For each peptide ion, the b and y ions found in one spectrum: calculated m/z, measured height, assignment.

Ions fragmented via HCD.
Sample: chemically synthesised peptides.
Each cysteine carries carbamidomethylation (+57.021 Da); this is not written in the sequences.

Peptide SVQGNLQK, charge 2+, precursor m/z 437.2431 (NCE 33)
147.113 53 y1
187.108 62 b2
275.171 46 y2
315.166 6 b3
344.193 4 y6^2
372.188 2 b4
388.255 32 y3
502.298 16 y4
559.320 99 y5
599.315 2 b6
687.378 100 y6
786.447 2 y7

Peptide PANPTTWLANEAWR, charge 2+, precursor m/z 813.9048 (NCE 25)
169.097 31 b2
175.119 16 y1
283.140 100 b3
361.198 8 y2
380.193 5 b4
432.235 10 y3
481.241 10 b5
561.278 8 y4
582.288 14 b6
672.838 32 y11^2
675.321 16 y5
729.860 35 y12^2
746.358 45 y6
765.378 9 y13^2
768.367 14 b7
859.442 42 y7
881.452 13 b8
1045.521 39 y8
1146.569 25 y9
1247.617 12 y10
1344.670 92 y11
1458.712 15 y12

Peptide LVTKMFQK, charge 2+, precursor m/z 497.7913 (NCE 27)
147.113 10 y1
213.160 29 b2
275.171 3 y2
314.207 3 b3
341.191 2 y5^2
391.715 34 y6^2
422.240 7 y3
441.249 21 y7^2
442.302 1 b4
553.280 13 y4
573.343 2 b5
681.375 13 y5
720.411 4 b6
782.423 100 y6
848.470 6 b7
881.491 10 y7

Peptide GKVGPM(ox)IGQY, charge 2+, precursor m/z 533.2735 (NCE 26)
182.081 87 y1
186.124 72 b2
285.192 28 b3
293.655 2 b6^2
310.140 15 y2
342.214 35 b4
350.197 3 b7^2
367.161 19 y3
378.707 9 b8^2
439.266 3 b5
442.737 25 b9^2
480.245 13 y4
586.302 31 b6
627.281 2 y5
699.386 81 b7
724.333 38 y6
756.407 39 b8
781.355 28 y7
880.423 48 y8
884.466 100 b9

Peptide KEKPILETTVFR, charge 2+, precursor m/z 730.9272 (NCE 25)
175.119 10 y1
258.145 10 b2
386.240 37 b3
522.303 4 y4
538.311 5 y9^2
602.358 34 y10^2
623.351 5 y5
666.880 19 y11^2
752.394 7 y6
865.478 8 y7
1075.615 100 y9
1286.735 4 b11

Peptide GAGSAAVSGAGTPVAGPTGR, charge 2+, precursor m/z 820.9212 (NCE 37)
129.066 6 b2
175.119 7 y1
186.087 4 b3
232.140 4 y2
273.119 6 b4
333.188 1 y3
344.156 12 b5
415.194 11 b6
430.241 9 y4
487.262 22 y5
514.262 3 b7
558.299 18 y6
601.294 1 b8
657.368 2 y7
754.421 49 y8
855.468 6 y9
912.490 35 y10
983.527 15 y11
1040.548 45 y12
1083.543 8 b14
1127.580 100 y13
1226.649 32 y14
1297.686 16 y15
1368.723 2 y16

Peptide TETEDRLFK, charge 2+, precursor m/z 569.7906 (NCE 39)
147.113 59 y1
231.098 75 b2
282.187 6 y4^2
294.181 21 y2
332.145 6 b3
404.222 7 y6^2
454.745 16 y7^2
519.267 7 y8^2
563.366 21 y4
678.393 26 y5
732.316 16 b6
807.436 31 y6
845.400 8 b7
908.484 100 y7
992.468 6 b8
1037.526 11 y8

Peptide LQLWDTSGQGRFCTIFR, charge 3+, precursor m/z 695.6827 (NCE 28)
175.119 3 y1
242.150 46 b2
355.234 9 b3
528.774 2 y8^2
541.313 1 b4
621.314 5 y10^2
621.815 4 b11^2
656.340 1 b5
664.830 6 y11^2
715.354 26 y12^2
772.867 36 y13^2
843.418 2 y6
844.420 1 b7
865.907 66 y14^2
922.449 100 y15^2
986.478 4 y16^2